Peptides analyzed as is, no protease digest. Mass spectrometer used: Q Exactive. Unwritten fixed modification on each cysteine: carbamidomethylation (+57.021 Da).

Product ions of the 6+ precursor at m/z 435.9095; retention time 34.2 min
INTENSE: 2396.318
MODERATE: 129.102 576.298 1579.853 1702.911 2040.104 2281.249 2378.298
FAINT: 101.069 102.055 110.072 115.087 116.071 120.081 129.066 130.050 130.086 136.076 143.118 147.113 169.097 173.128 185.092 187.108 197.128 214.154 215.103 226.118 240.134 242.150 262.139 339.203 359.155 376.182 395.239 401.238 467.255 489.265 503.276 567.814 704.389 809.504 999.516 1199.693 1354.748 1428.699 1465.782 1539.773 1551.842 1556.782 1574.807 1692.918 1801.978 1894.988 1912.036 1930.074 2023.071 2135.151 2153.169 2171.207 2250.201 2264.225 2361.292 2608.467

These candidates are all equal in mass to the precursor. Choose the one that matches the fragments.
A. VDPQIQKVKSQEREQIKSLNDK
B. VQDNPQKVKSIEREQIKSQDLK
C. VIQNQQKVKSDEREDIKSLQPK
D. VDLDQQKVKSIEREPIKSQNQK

A (VDPQIQKVKSQEREQIKSLNDK). b and y ions matched to peaks: 13 for A, 2 for B, 1 for C and 3 for D.

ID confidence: 99%
Fragment assignments:
102.055	Imm-E
129.102	y1-H2O
130.086	y1-NH3
147.113	y1
187.108	a2
214.154	int QI-CO
215.103	b2
226.118	int PQ
242.150	int QI
262.139	y2
339.203	int PQI
359.155	y3-NH3
376.182	y3
489.265	y4
576.298	y5
704.389	y6
1574.807	y13
1702.911	y14
1801.978	y15
1930.074	y16
2040.104	y17-H2O
2171.207	y18
2281.249	y19-H2O
2378.298	y20-H2O
2396.318	y20